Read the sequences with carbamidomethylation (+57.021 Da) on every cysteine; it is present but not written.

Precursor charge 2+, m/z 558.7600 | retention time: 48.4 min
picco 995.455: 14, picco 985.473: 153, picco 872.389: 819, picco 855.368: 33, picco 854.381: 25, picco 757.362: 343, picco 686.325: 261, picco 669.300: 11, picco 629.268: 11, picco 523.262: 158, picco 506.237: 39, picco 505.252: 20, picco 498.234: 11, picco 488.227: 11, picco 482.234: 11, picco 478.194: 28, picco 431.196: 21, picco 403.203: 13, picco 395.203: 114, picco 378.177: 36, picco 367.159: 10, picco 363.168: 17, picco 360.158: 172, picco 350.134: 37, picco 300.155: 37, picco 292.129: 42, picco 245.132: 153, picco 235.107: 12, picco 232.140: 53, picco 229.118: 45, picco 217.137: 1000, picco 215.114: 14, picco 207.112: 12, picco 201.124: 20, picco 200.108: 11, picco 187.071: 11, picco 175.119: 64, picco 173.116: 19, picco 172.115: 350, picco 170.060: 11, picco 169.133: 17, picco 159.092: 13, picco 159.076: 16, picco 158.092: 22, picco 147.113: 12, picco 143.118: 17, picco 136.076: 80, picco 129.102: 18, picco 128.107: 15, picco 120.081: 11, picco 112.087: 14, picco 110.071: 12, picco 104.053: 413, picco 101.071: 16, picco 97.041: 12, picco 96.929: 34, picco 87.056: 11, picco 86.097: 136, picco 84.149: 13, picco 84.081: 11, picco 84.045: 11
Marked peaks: imm Q-NH3 = 84.045 | imm L/I = 86.097 | imm Q = 101.071 | imm M = 104.053 | imm R-NH3 = 112.087 | imm Y = 136.076 | y1-NH3 = 158.092 | int(DA-CO) = 159.076 | y1 = 175.119 | int(DA) = 187.071 | int(LD-CO) = 201.124 | int(AY-CO) = 207.112 | y2-NH3 = 215.114 | a2 = 217.137 | int(LD) = 229.118 | y2 = 232.140 | int(AY) = 235.107 | b2 = 245.132 | int(YQ) = 292.129 | int(LDA) = 300.155 | int(DAY) = 350.134 | b3 = 360.158 | int(AYQ) = 363.168 | y3-NH3 = 378.177 | y3 = 395.203 | a4 = 403.203 | b4 = 431.196 | int(DAYQ) = 478.194 | y4-H2O = 505.252 | y4-NH3 = 506.237 | y4 = 523.262 | y5-NH3 = 669.300 | y5 = 686.325 | y6 = 757.362 | y7-H2O = 854.381 | y7-NH3 = 855.368 | y7 = 872.389 | y8 = 985.473
Candidates, best first:
  MLDAYQYGR, 99%
Modified residues: none
Calculated mass: 1115.5070 Da
Error: -1.4 ppm
Matched intensity: 87%
Taxon: Segatella baroniae
Order not fixed by the main ion series: none

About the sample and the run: organism=Segatella baroniae B14. Proteins were proteolysed with trypsin. Note that the data were acquired on Q Exactive HF with HCD fragmentation.